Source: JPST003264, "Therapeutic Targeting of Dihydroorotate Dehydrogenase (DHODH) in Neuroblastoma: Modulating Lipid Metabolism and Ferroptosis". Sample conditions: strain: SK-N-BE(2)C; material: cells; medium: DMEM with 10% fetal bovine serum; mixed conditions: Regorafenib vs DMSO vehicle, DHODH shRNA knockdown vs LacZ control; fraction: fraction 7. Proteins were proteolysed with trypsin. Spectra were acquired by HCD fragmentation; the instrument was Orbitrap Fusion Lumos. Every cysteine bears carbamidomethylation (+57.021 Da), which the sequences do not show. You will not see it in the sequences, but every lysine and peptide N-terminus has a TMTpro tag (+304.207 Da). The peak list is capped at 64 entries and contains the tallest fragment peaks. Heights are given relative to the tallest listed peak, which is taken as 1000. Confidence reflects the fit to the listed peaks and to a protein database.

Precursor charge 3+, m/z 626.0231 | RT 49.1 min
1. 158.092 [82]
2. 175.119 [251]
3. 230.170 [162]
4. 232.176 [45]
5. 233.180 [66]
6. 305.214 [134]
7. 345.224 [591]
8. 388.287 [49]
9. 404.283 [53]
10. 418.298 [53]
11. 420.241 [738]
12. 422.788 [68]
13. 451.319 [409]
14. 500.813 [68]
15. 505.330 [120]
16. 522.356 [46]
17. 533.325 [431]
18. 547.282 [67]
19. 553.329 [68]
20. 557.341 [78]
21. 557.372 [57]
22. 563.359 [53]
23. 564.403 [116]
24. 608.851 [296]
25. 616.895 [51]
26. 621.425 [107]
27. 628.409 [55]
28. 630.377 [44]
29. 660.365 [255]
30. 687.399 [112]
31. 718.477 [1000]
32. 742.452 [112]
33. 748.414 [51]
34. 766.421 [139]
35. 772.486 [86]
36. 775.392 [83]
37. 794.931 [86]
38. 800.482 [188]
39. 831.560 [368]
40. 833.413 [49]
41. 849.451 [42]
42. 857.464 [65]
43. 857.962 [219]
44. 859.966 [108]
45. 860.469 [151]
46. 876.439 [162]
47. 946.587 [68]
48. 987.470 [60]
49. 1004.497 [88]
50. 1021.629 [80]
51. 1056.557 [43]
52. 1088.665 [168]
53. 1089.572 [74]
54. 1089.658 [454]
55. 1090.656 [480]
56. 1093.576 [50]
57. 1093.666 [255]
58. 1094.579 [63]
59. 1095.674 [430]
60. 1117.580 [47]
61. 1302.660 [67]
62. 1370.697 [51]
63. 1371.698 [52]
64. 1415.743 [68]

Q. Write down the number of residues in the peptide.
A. 14 amino acid residues.

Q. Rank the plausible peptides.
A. RIANLQTDLSDGLR
Certainty: 99%

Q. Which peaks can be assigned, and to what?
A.
* 345.224 = y3
* 608.851 = b8++
* 660.365 = y6
* 175.119 = y1
* 876.439 = y8
* 766.421 = b11++
* 305.214 = whole tag
* 742.452 = b4-NH3
* 1004.497 = y9
* 794.931 = b12++
* 775.392 = y7
* 158.092 = y1-NH3
* 1415.743 = y13
* 500.813 = b6++
* 1302.660 = y12
* 547.282 = y5
* 987.470 = y9-NH3
* 557.372 = b2-NH3
* 628.409 = b3-NH3
* 1117.580 = y10

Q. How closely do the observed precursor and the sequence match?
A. With a calculated m/z of 626.0239, the error comes to -1.3 ppm.